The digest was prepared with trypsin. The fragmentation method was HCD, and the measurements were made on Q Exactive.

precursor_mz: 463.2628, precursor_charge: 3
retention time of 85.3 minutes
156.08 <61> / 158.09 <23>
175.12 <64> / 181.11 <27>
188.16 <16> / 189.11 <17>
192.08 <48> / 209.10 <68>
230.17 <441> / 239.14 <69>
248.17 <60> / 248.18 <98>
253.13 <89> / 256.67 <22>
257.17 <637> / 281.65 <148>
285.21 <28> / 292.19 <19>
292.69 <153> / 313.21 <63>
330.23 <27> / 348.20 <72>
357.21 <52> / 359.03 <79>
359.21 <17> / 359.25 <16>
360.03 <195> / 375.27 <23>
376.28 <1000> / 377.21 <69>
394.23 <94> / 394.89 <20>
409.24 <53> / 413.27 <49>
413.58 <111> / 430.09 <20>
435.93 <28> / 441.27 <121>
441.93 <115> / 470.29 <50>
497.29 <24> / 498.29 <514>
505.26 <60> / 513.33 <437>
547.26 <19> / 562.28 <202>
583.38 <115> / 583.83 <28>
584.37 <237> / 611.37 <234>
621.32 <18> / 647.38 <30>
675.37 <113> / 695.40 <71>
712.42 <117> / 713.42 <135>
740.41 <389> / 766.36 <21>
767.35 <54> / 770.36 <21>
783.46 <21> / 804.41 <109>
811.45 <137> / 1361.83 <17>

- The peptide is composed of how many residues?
  A total of 8 residues.

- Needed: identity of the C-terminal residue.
  Lysine, written K.

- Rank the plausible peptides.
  {"(+229.16)-M(+15.99)QGLEAHK(+229.16)": "99%"}

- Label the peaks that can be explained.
  AH-CO internal 181.11, AH internal 209.10, cleaved tag 230.17, y2(2+) 257.17, y3(2+) 292.69, y4-H2O(2+) 348.20, y4(2+) 357.21, y1-NH3 359.25, y1 376.28, b1 377.21, b2-CH4SO 441.27, parent-CH4SO(3+) 441.93, y7-H2O(2+) 497.29, b3-CH4SO 498.29, b2 505.26, y2 513.33, b3 562.28, y3 584.37, b4-CH4SO 611.37, a4 647.38, b4 675.37, y4-H2O 695.40, y4 713.42, b5-CH4SO 740.41, b5 804.41, b6-CH4SO 811.45

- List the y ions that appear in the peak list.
  y1, y2, y3 and y4.

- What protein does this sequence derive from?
  Tricarboxylate transport protein, mitochondrial (SLC25A1, P53007), residues 248 to 255.